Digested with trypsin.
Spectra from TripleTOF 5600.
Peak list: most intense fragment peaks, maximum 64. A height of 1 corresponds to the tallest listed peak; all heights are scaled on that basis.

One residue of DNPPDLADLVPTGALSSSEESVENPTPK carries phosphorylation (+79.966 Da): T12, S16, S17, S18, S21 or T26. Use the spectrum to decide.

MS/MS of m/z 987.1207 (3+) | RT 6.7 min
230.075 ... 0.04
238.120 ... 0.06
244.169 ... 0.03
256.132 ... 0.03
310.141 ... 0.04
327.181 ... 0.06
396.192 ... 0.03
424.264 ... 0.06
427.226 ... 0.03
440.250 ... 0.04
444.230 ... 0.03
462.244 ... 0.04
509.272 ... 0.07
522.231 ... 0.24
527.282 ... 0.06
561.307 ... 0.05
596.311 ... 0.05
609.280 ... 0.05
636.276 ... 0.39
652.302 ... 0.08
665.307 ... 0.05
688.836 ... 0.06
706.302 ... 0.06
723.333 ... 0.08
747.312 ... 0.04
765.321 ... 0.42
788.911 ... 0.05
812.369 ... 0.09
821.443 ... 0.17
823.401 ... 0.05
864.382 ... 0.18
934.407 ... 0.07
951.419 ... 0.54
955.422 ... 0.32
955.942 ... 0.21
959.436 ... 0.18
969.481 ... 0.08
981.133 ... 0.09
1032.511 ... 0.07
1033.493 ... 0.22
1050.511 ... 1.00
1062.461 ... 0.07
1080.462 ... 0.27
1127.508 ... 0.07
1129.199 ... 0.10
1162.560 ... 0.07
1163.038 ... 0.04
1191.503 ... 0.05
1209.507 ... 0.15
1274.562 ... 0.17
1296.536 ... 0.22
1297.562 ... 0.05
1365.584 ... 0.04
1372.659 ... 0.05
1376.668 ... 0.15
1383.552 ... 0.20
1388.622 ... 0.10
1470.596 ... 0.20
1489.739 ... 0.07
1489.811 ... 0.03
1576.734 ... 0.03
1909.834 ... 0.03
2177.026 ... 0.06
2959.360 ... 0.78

Compatible with y4 at 522.231, y5 at 636.276 and y6 at 765.321: T26. Not compatible: S21. y5 at 636.276, y6 at 765.321 and y8 at 951.419 can be explained by T26 but not by S18. With the modification on T26 there is a fit to y5 at 636.276, y6 at 765.321 and y8 at 951.419; with it on S17 there is not. T26 is the site: DNPPDLADLVPTGALSSSEESVENPT[Phospho]PK.

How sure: 99%
Peak identities: 230.075 b2, 244.169 y2, 310.141 int(PPD), 424.264 y4-H3PO4, 427.226 y8-H3PO4 2+, 440.250 int(PTGAL), 522.231 y4, 527.282 int(PTGALS), 636.276 y5, 652.302 b6, 706.302 b7-NH3, 723.333 b7, 747.312 y6-H2O, 765.321 y6, 864.382 y7, 934.407 b9-NH3, 951.419 y8, 955.422 y18 2+, 981.133 prec-H2O 3+, 1032.511 b10-H2O, 1033.493 b10-NH3, 1050.511 b10, 1062.461 y9-H2O, 1080.462 y9, 1191.503 y10-H2O, 1209.507 y10, 1296.536 y11, 1365.584 y12-H2O, 1376.668 b14, 1383.552 y12, 1470.596 y13, 1489.739 b15, 1909.834 y18, 2177.026 b22-H2O, 2959.360 prec